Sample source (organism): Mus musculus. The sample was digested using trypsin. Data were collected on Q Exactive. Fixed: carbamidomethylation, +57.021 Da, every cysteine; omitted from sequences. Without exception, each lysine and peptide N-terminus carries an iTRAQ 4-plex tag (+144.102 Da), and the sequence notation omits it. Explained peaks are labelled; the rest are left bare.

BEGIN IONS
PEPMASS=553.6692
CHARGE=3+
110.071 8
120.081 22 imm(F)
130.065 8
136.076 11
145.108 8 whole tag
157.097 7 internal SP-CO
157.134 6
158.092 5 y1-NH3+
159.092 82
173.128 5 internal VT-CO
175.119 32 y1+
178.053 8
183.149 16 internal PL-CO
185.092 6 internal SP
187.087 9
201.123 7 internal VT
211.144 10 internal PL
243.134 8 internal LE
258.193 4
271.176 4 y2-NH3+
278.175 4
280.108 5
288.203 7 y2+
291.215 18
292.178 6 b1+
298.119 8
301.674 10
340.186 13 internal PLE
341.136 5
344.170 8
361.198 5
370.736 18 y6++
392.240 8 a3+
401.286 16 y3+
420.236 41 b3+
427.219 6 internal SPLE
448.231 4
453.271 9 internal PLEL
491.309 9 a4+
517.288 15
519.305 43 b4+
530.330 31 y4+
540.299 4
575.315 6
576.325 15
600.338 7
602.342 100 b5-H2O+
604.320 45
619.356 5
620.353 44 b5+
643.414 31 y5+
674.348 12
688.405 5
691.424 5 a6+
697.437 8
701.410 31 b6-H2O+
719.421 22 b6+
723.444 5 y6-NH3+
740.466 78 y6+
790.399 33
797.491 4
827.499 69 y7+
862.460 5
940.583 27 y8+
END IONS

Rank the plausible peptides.
FGAVTVISPLELIR (firm, 99%)

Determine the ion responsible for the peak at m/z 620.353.
What appears at m/z 620.353 is b5+, namely the first 5 residues (FGAVT), charge 1+.